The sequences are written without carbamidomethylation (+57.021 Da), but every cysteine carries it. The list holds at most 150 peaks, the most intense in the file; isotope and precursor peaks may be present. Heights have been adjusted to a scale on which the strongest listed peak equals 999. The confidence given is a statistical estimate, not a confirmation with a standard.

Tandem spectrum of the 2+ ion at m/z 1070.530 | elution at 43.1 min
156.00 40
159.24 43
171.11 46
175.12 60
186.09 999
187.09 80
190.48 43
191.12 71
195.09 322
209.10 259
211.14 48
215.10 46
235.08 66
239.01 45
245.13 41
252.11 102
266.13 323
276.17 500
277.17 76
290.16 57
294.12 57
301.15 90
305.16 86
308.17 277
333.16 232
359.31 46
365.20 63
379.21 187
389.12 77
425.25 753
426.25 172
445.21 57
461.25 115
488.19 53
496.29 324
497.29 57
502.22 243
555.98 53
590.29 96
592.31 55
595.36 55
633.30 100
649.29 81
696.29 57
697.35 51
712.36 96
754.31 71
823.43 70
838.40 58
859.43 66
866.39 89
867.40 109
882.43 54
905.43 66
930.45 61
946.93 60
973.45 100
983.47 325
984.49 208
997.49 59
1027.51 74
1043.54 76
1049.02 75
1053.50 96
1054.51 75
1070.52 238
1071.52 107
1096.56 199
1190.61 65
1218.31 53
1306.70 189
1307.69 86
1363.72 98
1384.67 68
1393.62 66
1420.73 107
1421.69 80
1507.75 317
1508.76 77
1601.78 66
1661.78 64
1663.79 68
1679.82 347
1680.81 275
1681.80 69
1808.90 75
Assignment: (carb)-AAFKGDSGGPLLCNNVAHGIV
P(correct): 0.99
Mods: carbamylation on the N-terminus
Theoretical neutral mass: 2139.0531 Da
Explained intensity: 67%
Bond coverage: 13 of 20
Source protein: Cathepsin G (CTSG, P08311)
Taxon: Homo sapiens
Marked peaks:
186.09 → b2
425.25 → y4
276.17 → int. FK
1679.82 → y17
983.47 → y9
496.29 → y5
266.13 → int. AHG
195.09 → int. HG
1507.75 → y15
308.17 → int. VAH
1680.81 → y17 isotope
209.10 → int. AH
333.16 → b3
1096.56 → y10
1306.70 → y12
379.21 → int. AHGI
426.25 → y4 isotope
461.25 → b4
1420.73 → y14
633.30 → b6
1363.72 → y13
301.15 → int. KGD
1307.69 → y12 isotope
305.16 → a3
187.09 → b2 isotope
389.12 → int. CNN
1508.76 → y15 isotope
277.17 → int. FK isotope
1027.51 → b11-NH3
823.43 → y8
1661.78 → y17-H2O
365.20 → int. VAHG
946.93 → b19-NH3++
497.29 → y5 isotope
595.36 → y6
211.14 → int. PL
171.11 → int. VA

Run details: The sample is from Homo sapiens. Sample conditions: material: lung tissue; clinical group: lung squamous cell carcinoma tumor; method: label-free LC-MS/MS, Q Exactive, basic reversed-phase fractionation; fraction: bRPLC fraction 12. How were the ions fragmented? By HCD.